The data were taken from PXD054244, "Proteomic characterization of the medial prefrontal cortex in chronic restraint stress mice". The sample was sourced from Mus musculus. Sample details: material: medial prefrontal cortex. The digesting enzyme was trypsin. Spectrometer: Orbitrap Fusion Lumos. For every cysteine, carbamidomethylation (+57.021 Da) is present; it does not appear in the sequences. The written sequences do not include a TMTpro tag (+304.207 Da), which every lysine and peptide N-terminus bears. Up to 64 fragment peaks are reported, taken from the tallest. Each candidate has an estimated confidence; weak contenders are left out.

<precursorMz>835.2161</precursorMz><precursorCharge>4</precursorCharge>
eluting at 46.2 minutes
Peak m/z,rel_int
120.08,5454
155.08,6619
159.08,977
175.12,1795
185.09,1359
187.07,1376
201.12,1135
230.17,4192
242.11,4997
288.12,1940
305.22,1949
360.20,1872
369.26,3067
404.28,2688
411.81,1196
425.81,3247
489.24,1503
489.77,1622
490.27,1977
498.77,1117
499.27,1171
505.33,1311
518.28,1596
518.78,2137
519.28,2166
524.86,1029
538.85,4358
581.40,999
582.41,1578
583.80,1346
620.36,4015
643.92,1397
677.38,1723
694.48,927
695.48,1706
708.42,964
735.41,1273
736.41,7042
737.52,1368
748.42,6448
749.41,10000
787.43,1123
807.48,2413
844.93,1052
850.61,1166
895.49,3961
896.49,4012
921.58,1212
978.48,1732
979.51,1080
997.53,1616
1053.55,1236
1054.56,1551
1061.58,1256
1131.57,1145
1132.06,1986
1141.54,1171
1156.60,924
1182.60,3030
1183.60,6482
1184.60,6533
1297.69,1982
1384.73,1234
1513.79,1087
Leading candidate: KLPEPLFTDDKYNDFIEANR
Estimated confidence: almost certain
Could also be: -
Modifications: only the fixed ones | Theoretical neutral mass: 3336.8176 Da | Taxon: Mus musculus | Neutral mass: 3336.835 Da
Ions assigned: 120.08 immonium F, 175.12 y1+, 305.22 tag ion, 360.20 y3+, 369.26 b1++, 425.81 b2++, 489.24 y4+, 538.85 b4++, 643.92 b6++, 737.52 b1+, 749.41 y6+, 787.43 y10++, 844.93 y11++, 850.61 b2+, 978.48 y8+, 1131.57 y16++, 1132.06 y16++ isotope, 1141.54 y9+